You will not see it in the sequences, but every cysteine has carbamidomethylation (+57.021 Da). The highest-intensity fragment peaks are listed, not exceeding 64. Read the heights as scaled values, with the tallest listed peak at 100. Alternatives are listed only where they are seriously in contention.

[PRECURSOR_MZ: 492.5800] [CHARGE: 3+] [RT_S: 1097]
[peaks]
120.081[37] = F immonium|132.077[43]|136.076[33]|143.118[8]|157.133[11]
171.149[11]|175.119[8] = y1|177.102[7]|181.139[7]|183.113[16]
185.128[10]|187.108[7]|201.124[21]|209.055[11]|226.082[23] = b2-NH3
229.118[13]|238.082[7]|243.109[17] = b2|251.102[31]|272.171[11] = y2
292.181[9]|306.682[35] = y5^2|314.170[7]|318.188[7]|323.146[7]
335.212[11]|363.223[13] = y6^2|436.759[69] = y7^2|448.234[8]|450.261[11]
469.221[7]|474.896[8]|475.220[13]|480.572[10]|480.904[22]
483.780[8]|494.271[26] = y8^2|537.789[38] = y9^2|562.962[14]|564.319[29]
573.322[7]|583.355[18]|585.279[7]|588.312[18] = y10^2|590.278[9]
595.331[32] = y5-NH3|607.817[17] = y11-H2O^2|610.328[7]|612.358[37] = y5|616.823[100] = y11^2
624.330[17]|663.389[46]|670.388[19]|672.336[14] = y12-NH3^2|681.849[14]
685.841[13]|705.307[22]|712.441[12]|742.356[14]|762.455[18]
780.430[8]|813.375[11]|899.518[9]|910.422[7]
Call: NQGTSDFLPSRPR via the M+1 peak (leaning); alternatively N(+0.98)QGTSDFLPSRPR (doubtful)
Source protein: Protein-lysine 6-oxidase (LOX, P28300); Observed mass: 1474.718 Da (M+1 peak)

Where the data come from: Source organism: Homo sapiens. Recorded for this sample: strain: RPE-1; material: cells; time: 2 h chase. Protein digestion was performed with trypsin. The fragments were produced by HCD.